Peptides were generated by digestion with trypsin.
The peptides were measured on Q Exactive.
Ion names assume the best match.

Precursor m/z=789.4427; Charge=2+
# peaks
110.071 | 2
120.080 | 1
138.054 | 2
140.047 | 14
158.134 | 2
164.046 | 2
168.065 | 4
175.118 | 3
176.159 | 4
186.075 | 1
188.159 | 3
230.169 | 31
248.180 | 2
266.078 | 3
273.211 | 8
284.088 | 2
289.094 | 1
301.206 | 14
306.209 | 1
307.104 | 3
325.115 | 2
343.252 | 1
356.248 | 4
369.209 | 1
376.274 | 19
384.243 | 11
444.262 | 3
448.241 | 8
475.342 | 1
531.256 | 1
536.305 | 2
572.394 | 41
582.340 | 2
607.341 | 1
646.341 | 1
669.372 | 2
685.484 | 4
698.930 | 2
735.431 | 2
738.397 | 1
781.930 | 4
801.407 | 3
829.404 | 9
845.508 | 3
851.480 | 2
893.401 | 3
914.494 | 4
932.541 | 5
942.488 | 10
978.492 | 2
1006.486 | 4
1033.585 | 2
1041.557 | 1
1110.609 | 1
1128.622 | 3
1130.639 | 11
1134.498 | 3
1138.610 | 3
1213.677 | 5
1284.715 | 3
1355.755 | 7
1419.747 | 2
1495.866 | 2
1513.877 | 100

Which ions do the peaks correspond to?
y1	376.274
y2	475.342
y3	572.394
y4	685.484
y5	845.508
y6	932.541
y7	1033.585
y8	1130.639
b1	301.206
b2	448.241
b4	646.341
b6	893.401
b7	1006.486
y9-64	1213.677
b2-64	384.243
b4-64	582.340
b5-64	669.372
b6-64	829.404
b7-64	942.488
b9-64	1138.610
a1	273.211
a7	978.492
tag ion	230.169

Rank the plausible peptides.
[+229.1629]-AM[+15.9949]PTSC[+57.0215]IPVK[+229.1629]
Certainty: 0.99

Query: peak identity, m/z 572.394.
m/z 572.394 is assigned as y3, that is, the last 3 residues (PVK), charge 1+.

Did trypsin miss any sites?
The peptide contains none.